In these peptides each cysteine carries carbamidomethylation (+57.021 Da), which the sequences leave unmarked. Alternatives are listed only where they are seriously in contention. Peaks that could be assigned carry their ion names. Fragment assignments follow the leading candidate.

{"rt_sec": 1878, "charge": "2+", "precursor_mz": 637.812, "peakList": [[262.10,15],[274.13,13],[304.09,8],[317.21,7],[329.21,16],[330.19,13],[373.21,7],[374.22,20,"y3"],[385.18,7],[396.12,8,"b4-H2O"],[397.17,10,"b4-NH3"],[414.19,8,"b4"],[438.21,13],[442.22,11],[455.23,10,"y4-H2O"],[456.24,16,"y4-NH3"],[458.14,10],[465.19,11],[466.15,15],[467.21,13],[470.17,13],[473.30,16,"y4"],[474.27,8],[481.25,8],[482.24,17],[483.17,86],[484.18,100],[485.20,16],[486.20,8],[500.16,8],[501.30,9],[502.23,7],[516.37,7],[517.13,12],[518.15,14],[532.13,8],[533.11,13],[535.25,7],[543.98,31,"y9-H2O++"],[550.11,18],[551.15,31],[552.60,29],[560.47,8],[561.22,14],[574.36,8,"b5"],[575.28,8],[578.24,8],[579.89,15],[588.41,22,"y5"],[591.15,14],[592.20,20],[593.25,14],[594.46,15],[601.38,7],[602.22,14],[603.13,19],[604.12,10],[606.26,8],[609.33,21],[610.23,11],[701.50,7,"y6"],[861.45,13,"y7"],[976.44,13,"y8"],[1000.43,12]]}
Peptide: VAQDCLDVAQR (almost certain)
Modifications: only the fixed ones | Molecular formula: C51H87N17O19S | Monoisotopic mass: 1273.6085 Da | Matched intensity: 19%

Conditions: organism=Trypanosoma cruzi Dm28c. Proteins were proteolysed with trypsin. The mass spectrometer used for acquisition was LTQ Orbitrap XL ETD. MS2 resolution: low (0.5 m/z tolerance).